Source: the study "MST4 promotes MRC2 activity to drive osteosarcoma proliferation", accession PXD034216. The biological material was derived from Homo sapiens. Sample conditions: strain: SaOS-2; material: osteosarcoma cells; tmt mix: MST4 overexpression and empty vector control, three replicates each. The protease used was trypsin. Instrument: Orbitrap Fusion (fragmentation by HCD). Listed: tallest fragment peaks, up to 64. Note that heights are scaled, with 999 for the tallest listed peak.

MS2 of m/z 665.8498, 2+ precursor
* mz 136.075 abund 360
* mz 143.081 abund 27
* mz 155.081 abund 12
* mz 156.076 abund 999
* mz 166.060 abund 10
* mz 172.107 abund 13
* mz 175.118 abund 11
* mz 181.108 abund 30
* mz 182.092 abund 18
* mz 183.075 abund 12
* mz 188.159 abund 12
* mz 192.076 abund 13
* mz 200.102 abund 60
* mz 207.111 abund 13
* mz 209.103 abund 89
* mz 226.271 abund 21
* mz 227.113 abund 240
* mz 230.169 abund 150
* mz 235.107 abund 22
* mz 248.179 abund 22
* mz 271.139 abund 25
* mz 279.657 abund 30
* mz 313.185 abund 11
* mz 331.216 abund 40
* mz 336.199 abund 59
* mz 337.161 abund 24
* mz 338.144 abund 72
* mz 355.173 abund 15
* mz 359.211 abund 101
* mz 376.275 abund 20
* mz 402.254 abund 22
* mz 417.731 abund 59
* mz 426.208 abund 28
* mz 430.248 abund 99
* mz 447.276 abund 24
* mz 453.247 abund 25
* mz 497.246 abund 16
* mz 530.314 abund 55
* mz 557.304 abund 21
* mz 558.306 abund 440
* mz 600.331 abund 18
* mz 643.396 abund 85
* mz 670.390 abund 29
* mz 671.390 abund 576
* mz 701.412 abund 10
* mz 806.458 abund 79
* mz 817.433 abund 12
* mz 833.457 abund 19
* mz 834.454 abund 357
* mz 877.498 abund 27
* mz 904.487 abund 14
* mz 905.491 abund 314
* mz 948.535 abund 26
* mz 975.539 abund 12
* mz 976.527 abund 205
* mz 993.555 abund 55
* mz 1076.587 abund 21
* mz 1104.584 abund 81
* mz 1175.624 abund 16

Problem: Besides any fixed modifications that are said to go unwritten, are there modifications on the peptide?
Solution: Yes, list a TMT 6/10/11-plex tag on the N-terminus.

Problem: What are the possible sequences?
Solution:
#1 (+229.16)-EAQLYAAQAH, very high, 99%

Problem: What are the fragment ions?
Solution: 156.076 -> y1; 671.390 -> b4; 558.306 -> b3; 136.075 -> Y immonium; 834.454 -> b5; 905.491 -> b6; 227.113 -> y2; 976.527 -> b7; 230.169 -> intact tag; 359.211 -> b1; 430.248 -> b2; 209.103 -> y2-H2O; 643.396 -> a4; 1104.584 -> b8; 806.458 -> a5; 338.144 -> y3-NH3; 200.102 -> internal-AQ; 530.314 -> a3; 331.216 -> a1; 426.208 -> y4; 143.081 -> internal-AA; 877.498 -> a6; 948.535 -> a7; 271.139 -> internal-AAQ; 337.161 -> y3-H2O; 235.107 -> internal-YA; 402.254 -> a2; 1076.587 -> a8; 497.246 -> y5; 1175.624 -> b9; 355.173 -> y3; 172.107 -> internal-AQ-CO; 207.111 -> internal-YA-CO; 817.433 -> b5-NH3; 313.185 -> internal-AQL

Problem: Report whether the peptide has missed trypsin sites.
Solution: There are none.

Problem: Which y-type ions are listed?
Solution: y1, y2, y3, y4 and y5.